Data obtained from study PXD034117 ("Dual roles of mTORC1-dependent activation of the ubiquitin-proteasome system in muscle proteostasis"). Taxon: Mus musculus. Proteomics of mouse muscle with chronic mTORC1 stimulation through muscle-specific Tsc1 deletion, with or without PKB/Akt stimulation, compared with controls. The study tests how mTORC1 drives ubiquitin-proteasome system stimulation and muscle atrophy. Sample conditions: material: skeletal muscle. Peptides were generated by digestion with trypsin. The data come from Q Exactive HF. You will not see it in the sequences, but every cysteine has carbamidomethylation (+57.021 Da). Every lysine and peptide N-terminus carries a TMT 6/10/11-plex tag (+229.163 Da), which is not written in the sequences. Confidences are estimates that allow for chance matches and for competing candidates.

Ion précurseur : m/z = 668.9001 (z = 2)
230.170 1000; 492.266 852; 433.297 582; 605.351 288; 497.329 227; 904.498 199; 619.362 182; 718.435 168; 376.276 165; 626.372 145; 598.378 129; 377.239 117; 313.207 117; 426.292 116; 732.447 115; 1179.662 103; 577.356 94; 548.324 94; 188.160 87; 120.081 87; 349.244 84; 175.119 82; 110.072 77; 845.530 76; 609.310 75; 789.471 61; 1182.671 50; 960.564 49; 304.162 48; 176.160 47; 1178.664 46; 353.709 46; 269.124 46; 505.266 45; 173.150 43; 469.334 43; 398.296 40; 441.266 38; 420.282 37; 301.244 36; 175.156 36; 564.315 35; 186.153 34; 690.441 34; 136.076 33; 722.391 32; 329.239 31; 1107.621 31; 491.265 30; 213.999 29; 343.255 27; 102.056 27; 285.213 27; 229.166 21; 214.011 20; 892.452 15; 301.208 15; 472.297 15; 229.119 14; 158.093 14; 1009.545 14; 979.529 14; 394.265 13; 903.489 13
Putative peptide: FDIIADGK 0.99
Chemical formula: C56[13C]8H103N11[15N]2O17 | Calculated mass: 1335.7804 Da | Cleavages seen: 7 of 7 | From protein: Titin (Ttn, A2ASS6) | Measured neutral mass: 1335.786 Da | Residues the ladder does not order: none
Interpreted peaks: 376.28 [y1 +K], 433.30 [y2 +G], 548.32 [y3 +D], 619.36 [y4 +A], 732.45 [y5 +I], 845.53 [y6 +I], 960.56 [y7 +D], 377.24 [b1 +F], 492.27 [b2 +D], 605.35 [b3 +I], 718.44 [b4 +I], 789.47 [b5 +A], 904.50 [b6 +D], 349.24 [a1], 577.36 [a3], 690.44 [a4], 229.12 [internal-DI], 120.08 [F immonium], 230.17 [intact tag]